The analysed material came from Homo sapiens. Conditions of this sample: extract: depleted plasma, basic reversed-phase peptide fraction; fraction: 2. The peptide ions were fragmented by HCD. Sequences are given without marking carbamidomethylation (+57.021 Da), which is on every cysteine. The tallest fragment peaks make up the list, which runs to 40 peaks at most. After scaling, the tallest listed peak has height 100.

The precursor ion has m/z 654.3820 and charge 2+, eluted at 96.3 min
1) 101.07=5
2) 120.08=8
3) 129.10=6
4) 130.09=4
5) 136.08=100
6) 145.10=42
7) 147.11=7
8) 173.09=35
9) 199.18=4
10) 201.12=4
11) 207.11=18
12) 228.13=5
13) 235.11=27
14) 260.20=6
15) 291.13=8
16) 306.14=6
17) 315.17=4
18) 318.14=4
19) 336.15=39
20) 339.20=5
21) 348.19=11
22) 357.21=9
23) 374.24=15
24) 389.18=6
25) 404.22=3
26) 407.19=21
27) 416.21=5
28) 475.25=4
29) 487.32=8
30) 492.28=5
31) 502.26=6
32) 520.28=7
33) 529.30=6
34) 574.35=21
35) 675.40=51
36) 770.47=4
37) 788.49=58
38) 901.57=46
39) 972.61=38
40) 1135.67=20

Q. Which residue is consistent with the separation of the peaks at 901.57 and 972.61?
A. A residue mass of 71.04, that of alanine (A), matches the observed gap of 71.04.

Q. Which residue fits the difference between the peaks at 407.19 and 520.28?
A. gap=113.09; residue=leucine or isoleucine (L/I); residue mass=113.08

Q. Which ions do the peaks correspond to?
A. 147.11 -> y1; 260.20 -> y2; 374.24 -> y3; 487.32 -> y4; 574.35 -> y5; 675.40 -> y6; 788.49 -> y7; 901.57 -> y8; 972.61 -> y9; 1135.67 -> y10; 173.09 -> b2; 336.15 -> b3; 407.19 -> b4; 520.28 -> b5; 129.10 -> y1-H2O; 130.09 -> y1-NH3; 357.21 -> y3-NH3; 770.47 -> y7-H2O; 318.14 -> b3-H2O; 389.18 -> b4-H2O; 502.26 -> b5-H2O; 145.10 -> a2; 492.28 -> a5; 201.12 -> internal-SL; 207.11 -> internal-AY-CO; 228.13 -> internal-LN; 235.11 -> internal-AY; 306.14 -> internal-AYA; 315.17 -> internal-SLN; 348.19 -> internal-YAL; 416.21 -> internal-TSLN; 136.08 -> Y immonium

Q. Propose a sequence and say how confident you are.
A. TAYALLTSLNLK, 0.99

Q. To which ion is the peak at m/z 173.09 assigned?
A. The signal at m/z 173.09 is annotated b2: the first 2 residues (TA), charge 1+.